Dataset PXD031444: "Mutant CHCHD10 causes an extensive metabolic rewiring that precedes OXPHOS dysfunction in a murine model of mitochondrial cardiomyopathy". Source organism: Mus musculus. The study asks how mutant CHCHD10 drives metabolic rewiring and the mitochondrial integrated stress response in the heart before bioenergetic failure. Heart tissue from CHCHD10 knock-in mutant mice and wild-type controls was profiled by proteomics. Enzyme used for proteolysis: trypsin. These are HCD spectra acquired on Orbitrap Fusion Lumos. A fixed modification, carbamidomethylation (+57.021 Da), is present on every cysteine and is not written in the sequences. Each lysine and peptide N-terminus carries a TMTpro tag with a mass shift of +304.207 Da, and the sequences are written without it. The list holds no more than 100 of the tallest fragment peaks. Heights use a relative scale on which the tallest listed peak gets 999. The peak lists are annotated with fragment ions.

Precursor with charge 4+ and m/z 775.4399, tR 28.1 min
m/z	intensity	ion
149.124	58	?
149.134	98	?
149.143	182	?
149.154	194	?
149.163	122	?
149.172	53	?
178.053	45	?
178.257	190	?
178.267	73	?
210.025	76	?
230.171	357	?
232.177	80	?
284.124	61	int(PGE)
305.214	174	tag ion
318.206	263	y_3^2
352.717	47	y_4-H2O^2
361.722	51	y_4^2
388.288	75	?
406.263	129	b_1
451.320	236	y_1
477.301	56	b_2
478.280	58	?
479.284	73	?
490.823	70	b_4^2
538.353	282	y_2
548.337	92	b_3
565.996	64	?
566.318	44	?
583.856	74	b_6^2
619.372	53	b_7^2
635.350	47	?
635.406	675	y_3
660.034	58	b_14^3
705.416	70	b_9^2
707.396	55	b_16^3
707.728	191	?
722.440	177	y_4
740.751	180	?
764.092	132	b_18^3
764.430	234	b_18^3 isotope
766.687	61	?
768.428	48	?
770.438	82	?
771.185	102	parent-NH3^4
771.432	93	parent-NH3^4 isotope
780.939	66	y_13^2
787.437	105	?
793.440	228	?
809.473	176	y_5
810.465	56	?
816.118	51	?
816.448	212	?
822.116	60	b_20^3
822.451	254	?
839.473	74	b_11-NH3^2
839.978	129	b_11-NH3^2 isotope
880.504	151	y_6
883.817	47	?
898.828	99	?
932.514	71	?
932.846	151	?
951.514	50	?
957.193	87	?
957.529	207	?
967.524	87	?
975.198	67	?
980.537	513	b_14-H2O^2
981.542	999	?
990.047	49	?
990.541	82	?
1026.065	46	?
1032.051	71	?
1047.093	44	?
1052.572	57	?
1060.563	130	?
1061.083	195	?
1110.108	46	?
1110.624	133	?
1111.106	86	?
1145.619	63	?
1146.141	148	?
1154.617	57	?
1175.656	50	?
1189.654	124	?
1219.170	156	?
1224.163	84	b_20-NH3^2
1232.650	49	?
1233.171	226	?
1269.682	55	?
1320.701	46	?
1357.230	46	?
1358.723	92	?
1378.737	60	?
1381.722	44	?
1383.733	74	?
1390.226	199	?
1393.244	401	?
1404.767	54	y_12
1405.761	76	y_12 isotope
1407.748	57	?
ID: TAAKGEATAERPGEAAVASSPSK 99%
Theoretical neutral mass: 3097.7189 Da
Error: +3.7 ppm
Matched intensity: 36%
Cleavages seen: 17 of 22
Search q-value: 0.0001
Source protein: Myristoylated alanine-rich C-kinase substrate (Marcks, P26645)
Location: 8-30
Measured neutral mass: 3097.730 Da
Stretches of unproven order: G5-E6, T8-A9, P12-E14